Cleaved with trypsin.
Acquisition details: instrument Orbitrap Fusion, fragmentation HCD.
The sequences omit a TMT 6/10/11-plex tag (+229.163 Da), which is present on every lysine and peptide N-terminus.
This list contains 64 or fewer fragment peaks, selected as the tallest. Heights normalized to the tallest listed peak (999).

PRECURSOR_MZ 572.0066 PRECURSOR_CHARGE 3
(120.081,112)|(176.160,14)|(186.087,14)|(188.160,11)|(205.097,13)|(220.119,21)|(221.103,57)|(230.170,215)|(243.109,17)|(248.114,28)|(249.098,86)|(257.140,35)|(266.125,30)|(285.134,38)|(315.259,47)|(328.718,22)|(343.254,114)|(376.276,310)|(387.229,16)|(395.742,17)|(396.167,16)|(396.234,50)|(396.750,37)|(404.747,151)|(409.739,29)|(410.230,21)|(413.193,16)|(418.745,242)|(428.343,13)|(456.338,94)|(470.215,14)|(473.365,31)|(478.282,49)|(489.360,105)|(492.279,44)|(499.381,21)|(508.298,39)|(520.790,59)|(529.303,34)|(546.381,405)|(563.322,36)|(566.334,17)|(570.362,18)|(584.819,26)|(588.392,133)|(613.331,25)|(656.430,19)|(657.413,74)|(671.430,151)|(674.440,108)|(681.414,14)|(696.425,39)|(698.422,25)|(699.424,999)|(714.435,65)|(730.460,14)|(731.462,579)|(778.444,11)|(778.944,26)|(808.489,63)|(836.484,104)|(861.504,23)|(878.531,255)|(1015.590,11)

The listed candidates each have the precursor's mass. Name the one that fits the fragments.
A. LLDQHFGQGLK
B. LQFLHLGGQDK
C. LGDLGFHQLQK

Candidate A: LLDQHFGQGLK. Compare the matched b and y ions: 17 for A, 4 for B and 2 for C.

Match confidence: 99%
What each peak is: immonium F at 120.08, GQ internal at 186.09, FG internal at 205.10, whole tag at 230.17, GQG internal at 243.11, HF-CO internal at 257.14, QH internal at 266.13, HF internal at 285.13, a1 at 315.26, b1 at 343.25, y1 at 376.28, b5-H2O++ at 409.74, b5-NH3++ at 410.23, QHF internal at 413.19, b5++ at 418.75, a2 at 428.34, b2 at 456.34, QHFG internal at 470.22, y2 at 489.36, b6++ at 492.28, y7++ at 508.30, b7++ at 520.79, y3 at 546.38, parent-NH3+++ at 566.33, b8++ at 584.82, b9++ at 613.33, y4-H2O at 656.43, y4-NH3 at 657.41, a4 at 671.43, y4 at 674.44, b4-H2O at 681.41, b4 at 699.42, y5-NH3 at 714.44, y5 at 731.46, a5 at 808.49, b5 at 836.48, y6-NH3 at 861.50, y6 at 878.53, y7 at 1015.59